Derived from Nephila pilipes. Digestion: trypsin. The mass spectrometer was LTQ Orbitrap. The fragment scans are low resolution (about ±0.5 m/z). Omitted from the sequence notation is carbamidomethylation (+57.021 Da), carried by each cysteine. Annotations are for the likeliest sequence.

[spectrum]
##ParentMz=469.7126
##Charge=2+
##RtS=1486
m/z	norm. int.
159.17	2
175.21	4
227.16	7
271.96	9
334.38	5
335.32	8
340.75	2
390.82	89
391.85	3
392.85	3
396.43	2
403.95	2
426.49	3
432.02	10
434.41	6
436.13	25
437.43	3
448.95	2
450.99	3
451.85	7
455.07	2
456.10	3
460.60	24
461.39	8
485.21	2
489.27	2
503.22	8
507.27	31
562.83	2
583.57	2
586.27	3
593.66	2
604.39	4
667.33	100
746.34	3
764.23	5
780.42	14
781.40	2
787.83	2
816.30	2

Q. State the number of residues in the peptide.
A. 8 residues.

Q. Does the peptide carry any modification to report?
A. The answer is no.

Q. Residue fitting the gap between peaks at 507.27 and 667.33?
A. Peak-to-peak difference 160.06; matches cysteine (C) with carbamidomethylation, residue mass 160.03.

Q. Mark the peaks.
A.
175.21  y1
335.32  y2
436.13  y3
507.27  y4
667.33  y5
334.38  y5++
780.42  y6
390.82  y6++
159.17  b2
271.96  b3
432.02  b4
503.22  b5
604.39  b6
764.23  b7
489.27  y4-H2O
485.21  b5-H2O
586.27  b6-H2O
746.34  b7-H2O
460.60  prec-H2O++
781.40  y6 isotope

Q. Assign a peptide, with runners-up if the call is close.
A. SAICATCR [confident]

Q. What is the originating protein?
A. Chorion peroxidase (Pxt, A0A8X6NP66), residues 340 to 347.

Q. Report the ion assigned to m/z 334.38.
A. The peak at m/z 334.38 comes from y5++, that is, the last 5 residues (CATCR), charge 2+.